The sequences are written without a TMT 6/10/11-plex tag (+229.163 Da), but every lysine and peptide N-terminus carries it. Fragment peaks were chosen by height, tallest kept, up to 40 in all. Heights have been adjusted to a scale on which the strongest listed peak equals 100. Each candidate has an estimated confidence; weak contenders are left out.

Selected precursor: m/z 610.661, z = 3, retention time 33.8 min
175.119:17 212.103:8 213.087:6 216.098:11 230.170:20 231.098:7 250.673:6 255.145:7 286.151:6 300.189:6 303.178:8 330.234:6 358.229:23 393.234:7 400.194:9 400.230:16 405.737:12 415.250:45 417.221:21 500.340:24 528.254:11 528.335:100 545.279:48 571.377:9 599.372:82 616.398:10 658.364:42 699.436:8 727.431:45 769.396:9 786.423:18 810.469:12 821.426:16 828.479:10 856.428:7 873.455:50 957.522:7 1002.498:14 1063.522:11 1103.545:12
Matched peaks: y1 at 175.119, y2 at 303.178, y3 at 417.221, y4 at 545.279, y5 at 658.364, y6 at 786.423, y7 at 873.455, y8 at 1002.498, y9 at 1103.545, b1 at 358.229, b2 at 415.250, b3 at 528.335, b4 at 599.372, b5 at 727.431, b6 at 828.479, b7 at 957.522, y2-NH3 at 286.151, y3-NH3 at 400.194, y4-NH3 at 528.254, y6-NH3 at 769.396, y7-NH3 at 856.428, b6-H2O at 810.469, a1 at 330.234, a3 at 500.340, a4 at 571.377, a5 at 699.436, int TE-H2O at 213.087, int SQ at 216.098, int TE at 231.098, tag ion at 230.170
Best match: QGLAQTESQIQNQR (confident, 99%)
Modified residues: only the fixed ones
Share of listed intensity explained: 87%
Backbone bonds with an ion: 13 of 13
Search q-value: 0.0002
Taxon: Drosophila melanogaster

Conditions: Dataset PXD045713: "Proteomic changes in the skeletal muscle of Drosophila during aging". The sample under study is from Drosophila melanogaster. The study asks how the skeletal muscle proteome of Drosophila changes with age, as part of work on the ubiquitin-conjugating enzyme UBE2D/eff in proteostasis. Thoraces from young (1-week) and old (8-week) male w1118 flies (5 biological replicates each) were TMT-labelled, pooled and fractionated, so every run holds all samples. Recorded for this sample: run type: fraction series; strain: w1118; material: thorax (skeletal muscle), male; mixed conditions: age 1 week and 8 weeks; fraction: 9. Digestion of the proteins employed trypsin. Fragmentation by HCD; spectra measured on Orbitrap Fusion.